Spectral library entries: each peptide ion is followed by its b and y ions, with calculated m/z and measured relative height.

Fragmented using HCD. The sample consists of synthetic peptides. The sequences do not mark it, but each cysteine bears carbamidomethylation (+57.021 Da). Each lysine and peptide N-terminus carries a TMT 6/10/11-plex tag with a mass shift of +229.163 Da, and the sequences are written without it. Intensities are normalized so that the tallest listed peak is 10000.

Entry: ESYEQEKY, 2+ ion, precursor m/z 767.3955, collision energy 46
359.213 <10000> [b1]
446.245 <8901> [b2]
539.339 <2700> [y2]
609.308 <4399> [b3]
668.382 <1300> [y3]
738.351 <6899> [b4]
796.440 <1100> [y4]
866.409 <3701> [b5]
925.483 <1100> [y5]
995.452 <1300> [b6]

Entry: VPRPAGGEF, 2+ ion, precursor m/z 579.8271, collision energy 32
166.086 <1200> [y1]
295.129 <200> [y2]
329.239 <5200> [b1]
340.226 <100> [b4(2+)]
375.745 <300> [b5(2+)]
404.256 <200> [b6(2+)]
409.172 <200> [y4]
432.766 <300> [b7(2+)]
497.288 <4199> [b8(2+)]
577.262 <2000> [y6]
582.393 <800> [b3]
830.416 <10000> [y8]
864.525 <200> [b7]
993.568 <300> [b8]

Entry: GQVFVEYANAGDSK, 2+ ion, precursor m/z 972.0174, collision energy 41
287.192 <3000> [b1]
376.276 <6499> [y1]
415.250 <10000> [b2]
463.308 <5898> [y2]
514.319 <6401> [b3]
578.335 <600> [y3]
635.356 <1400> [y4]
661.387 <6699> [b4]
706.393 <1100> [y5]
760.456 <4299> [b5]
820.436 <900> [y6]
889.498 <3101> [b6]
891.473 <700> [y7]
1052.561 <800> [b7]
1054.537 <600> [y8]
1123.599 <300> [b8]
1183.579 <300> [y9]
1237.641 <300> [b9]
1282.648 <200> [y10]
1429.716 <100> [y11]

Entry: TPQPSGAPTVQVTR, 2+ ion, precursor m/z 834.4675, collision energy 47
175.119 <6602> [y1]
276.167 <1600> [y2]
331.218 <10000> [b1]
375.235 <1200> [y3]
503.294 <900> [y4]
508.280 <100> [y10(2+)]
556.329 <3000> [b3]
602.362 <700> [y5]
703.410 <300> [y6]
740.414 <500> [b5]
797.435 <800> [b6]
800.462 <1600> [y7]
868.473 <1000> [b7]
871.500 <300> [y8]
928.521 <500> [y9]
1015.553 <700> [y10]
1066.573 <200> [b9]
1112.606 <1600> [y11]
1293.700 <200> [b11]
1337.717 <500> [y13]